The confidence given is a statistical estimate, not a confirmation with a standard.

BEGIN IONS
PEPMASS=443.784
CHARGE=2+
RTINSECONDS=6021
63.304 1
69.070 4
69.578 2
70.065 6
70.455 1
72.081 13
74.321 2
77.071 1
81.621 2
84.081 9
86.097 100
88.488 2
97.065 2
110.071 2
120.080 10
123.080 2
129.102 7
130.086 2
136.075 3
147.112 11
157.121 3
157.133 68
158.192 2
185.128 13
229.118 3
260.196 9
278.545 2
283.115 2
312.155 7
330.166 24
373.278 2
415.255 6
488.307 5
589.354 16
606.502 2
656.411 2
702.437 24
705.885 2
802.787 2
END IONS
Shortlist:
1. AIITDLLK: 0.99
Mods: none
Chemical formula: C41H75N9O12
Matched intensity: 80%
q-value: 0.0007
From protein: Fibronectin type-III domain-containing protein (MEDL_43202, A0A8S3TFM0)
Neutral mass: 885.553 Da
Ions assigned:
84.081  K-NH3 immonium
86.097  L/I immonium
129.102  y1-H2O
130.086  y1-NH3
147.112  y1
157.133  a2
185.128  b2
229.118  internal DL
260.196  y2
312.155  internal ITD-H2O
330.166  internal ITD
373.278  y3
488.307  y4
589.354  y5
702.437  y6

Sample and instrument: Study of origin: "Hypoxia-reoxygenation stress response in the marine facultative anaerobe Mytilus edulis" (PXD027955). The sample derives from Mytilus edulis. Protease used: trypsin. Measurements were performed with Q Exactive as the instrument.